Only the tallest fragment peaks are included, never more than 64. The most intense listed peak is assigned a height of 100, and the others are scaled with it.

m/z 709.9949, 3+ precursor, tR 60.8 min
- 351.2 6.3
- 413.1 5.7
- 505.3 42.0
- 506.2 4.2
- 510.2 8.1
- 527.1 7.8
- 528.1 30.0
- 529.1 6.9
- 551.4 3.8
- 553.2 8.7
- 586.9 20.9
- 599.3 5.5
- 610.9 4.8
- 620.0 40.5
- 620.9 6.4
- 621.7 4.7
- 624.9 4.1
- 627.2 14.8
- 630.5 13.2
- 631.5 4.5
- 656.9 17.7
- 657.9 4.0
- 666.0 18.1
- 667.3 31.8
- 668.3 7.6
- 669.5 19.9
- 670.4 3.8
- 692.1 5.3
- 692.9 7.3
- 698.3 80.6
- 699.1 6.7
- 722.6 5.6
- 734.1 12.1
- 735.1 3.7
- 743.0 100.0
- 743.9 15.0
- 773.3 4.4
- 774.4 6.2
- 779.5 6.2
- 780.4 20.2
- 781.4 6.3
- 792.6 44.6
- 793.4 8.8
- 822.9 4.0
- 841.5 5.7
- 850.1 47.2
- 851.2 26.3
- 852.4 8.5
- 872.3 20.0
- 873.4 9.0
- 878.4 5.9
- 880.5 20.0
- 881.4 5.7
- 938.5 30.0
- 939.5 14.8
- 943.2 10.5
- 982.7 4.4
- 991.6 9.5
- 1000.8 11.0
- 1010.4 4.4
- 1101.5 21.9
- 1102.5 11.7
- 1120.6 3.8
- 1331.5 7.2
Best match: QN(deam)GEDVFVHYSAINSN(deam)GFK
How sure: probable
Formula: C94H134N24O33; Monoisotopic mass: 2126.9545 Da; Mass error: +3.9 ppm; Matched intensity: 70%; From protein: CspA family cold shock protein (HDF16_001346, A0A7W7ZB50)
Labelled peaks:
351.2	y(3)
413.1	b(4)-NH3
505.3	b(9)-H2O++
527.1	b(5)-H2O
528.1	b(5)-NH3
529.1	b(5)-NH3 M+1
551.4	y(10)++
553.2	y(5)
586.9	b(10)-H2O++
610.9	y(11)-H2O++
620.0	y(11)++
627.2	b(6)-NH3
630.5	b(11)-H2O++
666.0	b(12)-H2O++
667.3	y(6)
668.3	y(6) M+1
669.5	y(12)++
743.0	y(13)++
773.3	b(7)-H2O
774.4	b(7)-NH3
780.4	y(7)
781.4	y(7) M+1
792.6	y(14)++
822.9	b(15)-H2O++
850.1	y(15)++
872.3	b(8)-H2O
880.5	b(16)-H2O++
938.5	y(9)
939.5	y(9) M+1
943.2	y(17)++
991.6	b(18)++ or y(18)-H2O++
1000.8	y(18)++
1010.4	b(9)-NH3
1101.5	y(10)
1102.5	y(10) M+1
1331.5	b(12)-NH3

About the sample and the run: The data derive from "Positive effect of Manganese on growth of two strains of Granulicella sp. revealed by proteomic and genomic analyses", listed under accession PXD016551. The sample material stems from Granulicella sp. Recorded for this sample: strain: 5B5; genome: CP046444; material: cells (cytosolic protein extract); time: day 4 of growth; medium: PSYL5 medium. Proteolysis: trypsin. Mass spectrometer: LTQ Orbitrap Velos. Fragmentation method: CID. Expect fragment mass errors of up to 0.5 m/z.